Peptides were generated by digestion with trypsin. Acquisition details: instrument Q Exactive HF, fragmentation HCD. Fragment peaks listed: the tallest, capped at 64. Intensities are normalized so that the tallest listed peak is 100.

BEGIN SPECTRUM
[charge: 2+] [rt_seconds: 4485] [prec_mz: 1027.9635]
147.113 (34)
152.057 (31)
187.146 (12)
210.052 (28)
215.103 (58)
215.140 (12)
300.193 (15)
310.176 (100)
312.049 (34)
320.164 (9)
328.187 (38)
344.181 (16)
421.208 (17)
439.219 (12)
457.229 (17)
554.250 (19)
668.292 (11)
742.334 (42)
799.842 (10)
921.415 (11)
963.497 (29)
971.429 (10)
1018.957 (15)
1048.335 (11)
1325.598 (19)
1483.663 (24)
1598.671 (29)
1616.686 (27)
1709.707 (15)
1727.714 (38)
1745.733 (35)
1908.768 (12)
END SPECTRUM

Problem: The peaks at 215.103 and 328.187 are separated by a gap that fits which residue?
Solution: Difference 113.084, in line with leucine or isoleucine (L/I) (residue mass 113.084).

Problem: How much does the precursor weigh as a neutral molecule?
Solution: 2053.912 Da, which is the difference m/z − 1.00728 multiplied by 2.

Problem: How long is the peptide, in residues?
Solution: A total of 18 residues.

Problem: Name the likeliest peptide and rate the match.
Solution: [+42.0106]-ATLEDGTSEDRVANDEYK - 0.99

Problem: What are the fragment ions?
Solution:
- 147.113: y1
- 215.103: b2
- 215.140: internal TL
- 300.193: a3
- 310.176: y2
- 328.187: b3
- 344.181: internal TLE
- 421.208: y3-18
- 439.219: y3
- 457.229: b4
- 554.250: y4
- 668.292: y5
- 742.334: y13(2+)
- 799.842: y14(2+)
- 971.429: y17(2+)
- 1018.957: p-18(2+)
- 1325.598: y11
- 1483.663: y13
- 1598.671: y14
- 1616.686: b15
- 1709.707: y15-18
- 1727.714: y15
- 1745.733: b16

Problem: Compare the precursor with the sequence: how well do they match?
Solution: By calculation the m/z is 1027.9611, which means an error of +2.3 ppm.

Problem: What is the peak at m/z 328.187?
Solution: You are looking at b3 at m/z 328.187, which corresponds to the first 3 residues (ATL), charge 1+.